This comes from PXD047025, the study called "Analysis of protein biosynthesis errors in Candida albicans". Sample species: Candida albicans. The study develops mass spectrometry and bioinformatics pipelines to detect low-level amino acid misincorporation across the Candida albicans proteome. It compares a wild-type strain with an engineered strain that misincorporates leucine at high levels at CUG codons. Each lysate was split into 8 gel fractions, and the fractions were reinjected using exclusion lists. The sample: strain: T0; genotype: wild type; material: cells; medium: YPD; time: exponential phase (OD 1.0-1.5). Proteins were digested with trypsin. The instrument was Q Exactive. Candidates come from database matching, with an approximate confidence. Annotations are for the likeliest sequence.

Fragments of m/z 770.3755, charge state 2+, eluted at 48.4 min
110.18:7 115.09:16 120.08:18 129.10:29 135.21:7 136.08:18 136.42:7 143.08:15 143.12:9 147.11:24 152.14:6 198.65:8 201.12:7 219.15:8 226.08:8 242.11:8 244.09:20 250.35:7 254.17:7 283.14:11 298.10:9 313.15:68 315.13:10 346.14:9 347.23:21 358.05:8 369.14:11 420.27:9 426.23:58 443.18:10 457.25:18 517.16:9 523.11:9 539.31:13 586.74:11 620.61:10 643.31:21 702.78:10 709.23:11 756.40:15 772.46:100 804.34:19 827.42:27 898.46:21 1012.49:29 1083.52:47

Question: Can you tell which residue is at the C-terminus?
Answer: Lysine, written K.

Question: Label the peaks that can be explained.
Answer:
| m/z | ion |
|---|---|
| 147.11 | y(1) |
| 457.25 | y(3) |
| 643.31 | y(4) |
| 756.40 | y(5) |
| 827.42 | y(6) |
| 898.46 | y(7) |
| 1012.49 | y(8) |
| 143.08 | b(2) |
| 1083.52 | b(11) |
| 129.10 | y(1)-H2O |
| 369.14 | b(4)-NH3 |
| 115.09 | a(2) |
| 315.13 | int. AQD |
| 120.08 | imm. F |
| 136.08 | imm. Y |

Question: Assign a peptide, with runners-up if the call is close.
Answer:
1. AAQDAANAAIE(+57.02)FYK | 90%

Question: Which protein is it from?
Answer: Transcriptional regulator HMO1 (HMO1, Q59PR9), residues 21 to 34.

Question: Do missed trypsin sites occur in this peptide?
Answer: The peptide contains none.

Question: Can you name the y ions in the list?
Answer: y1, y3, y4, y5, y6, y7 and y8.